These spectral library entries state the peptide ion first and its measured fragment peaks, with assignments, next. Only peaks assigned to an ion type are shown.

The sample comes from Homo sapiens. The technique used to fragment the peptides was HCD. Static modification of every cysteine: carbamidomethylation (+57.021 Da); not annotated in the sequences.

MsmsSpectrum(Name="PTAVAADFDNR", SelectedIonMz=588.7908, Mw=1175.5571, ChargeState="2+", m_z=[1079.53, 978.47, 907.43, 808.37, 737.33, 666.29, 551.26, 369.22, 341.22, 289.16, 270.15, 252.14, 199.11, 181.10, 175.12, 171.11], i=[39, 71, 29, 100, 51, 21, 27, 14, 17, 50, 38, 42, 25, 17, 8, 36], ion=["y10+", "y9+", "y8+", "y7+", "y6+", "y5+", "y4+", "b4+", "a4+", "y2+", "b3+", "b3-H2O+", "b2+", "b2-H2O+", "y1+", "a2+"])
Estimated confidence: 99%

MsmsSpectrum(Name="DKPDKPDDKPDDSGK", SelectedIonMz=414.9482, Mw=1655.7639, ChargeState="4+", m_z=[1073.49, 746.37, 658.80, 618.27, 553.26, 537.24, 471.89, 456.21, 431.20, 406.19, 398.70, 358.50, 341.18, 328.11, 309.64, 291.17, 244.13, 227.10, 226.12, 213.09, 204.13, 185.09, 147.11, 130.09, 129.10], i=[2, 2, 5, 23, 3, 19, 30, 7, 5, 2, 5, 7, 9, 4, 8, 12, 10, 5, 20, 11, 5, 7, 14, 8, 100], ion=["y10+", "y7+", "y12++", "y6+", "internal PDKPD", "y10++", "y13+++", "b4+", "y8++", "y4+", "b7++", "y10+++", "b3+", "internal PDD", "y6++", "y3+", "b2+", "b2-NH3+", "b2-H2O+", "internal PD", "y2+", "internal PD-CO", "y1+", "y1-NH3+", "y1-H2O+"])
Estimated confidence: 99%

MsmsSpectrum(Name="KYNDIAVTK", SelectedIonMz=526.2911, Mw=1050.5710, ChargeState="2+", m_z=[923.48, 905.47, 804.42, 760.42, 705.36, 646.37, 531.35, 521.23, 517.78, 418.26, 347.23, 248.16, 147.11, 130.09, 129.10], i=[53, 10, 19, 34, 17, 7, 18, 19, 42, 8, 9, 46, 35, 9, 100], ion=["y8+", "b8+", "b7+", "y7+", "b6+", "y6+", "y5+", "b4+", "prec-NH3++", "y4+", "y3+", "y2+", "y1+", "y1-NH3+", "y1-H2O+"])
Estimated confidence: 99%